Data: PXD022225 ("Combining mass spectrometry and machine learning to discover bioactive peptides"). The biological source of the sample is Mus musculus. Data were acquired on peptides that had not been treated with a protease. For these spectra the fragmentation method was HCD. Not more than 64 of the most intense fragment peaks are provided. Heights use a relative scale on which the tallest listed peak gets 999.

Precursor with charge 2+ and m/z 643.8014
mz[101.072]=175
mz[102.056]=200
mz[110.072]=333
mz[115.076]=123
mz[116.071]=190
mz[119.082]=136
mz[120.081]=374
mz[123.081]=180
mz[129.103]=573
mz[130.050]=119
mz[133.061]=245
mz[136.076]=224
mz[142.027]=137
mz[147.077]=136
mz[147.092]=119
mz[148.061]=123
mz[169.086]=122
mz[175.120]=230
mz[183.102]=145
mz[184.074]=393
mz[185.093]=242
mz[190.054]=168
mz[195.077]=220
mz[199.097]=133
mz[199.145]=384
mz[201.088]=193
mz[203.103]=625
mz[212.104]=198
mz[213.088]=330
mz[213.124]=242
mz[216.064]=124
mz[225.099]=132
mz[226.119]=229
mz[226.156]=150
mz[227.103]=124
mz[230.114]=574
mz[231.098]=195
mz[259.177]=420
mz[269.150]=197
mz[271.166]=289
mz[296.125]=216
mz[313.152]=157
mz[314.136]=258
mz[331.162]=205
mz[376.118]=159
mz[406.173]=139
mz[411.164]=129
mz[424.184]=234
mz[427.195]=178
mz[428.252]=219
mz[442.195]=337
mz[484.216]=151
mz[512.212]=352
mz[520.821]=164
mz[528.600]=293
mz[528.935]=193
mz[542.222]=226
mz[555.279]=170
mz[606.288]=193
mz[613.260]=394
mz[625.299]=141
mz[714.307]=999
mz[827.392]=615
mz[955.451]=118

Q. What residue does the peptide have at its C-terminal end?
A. Serine, symbol S.

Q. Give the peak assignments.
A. 101.072 is immonium Q | 102.056 is a1 | 110.072 is immonium H | 185.093 is y2-H2O | 203.103 is y2 | 213.088 is b2-H2O | 231.098 is b2 | 313.152 is internal TTQ-H2O | 314.136 is b3-H2O | 331.162 is internal TTQ | 411.164 is internal ADSH | 427.195 is y4 | 442.195 is b4-H2O | 542.222 is y5 | 555.279 is b5-H2O | 613.260 is y6 | 714.307 is y7 | 827.392 is y8 | 955.451 is y9

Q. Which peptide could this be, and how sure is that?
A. ETTQLTADSHPS
Estimated confidence: firm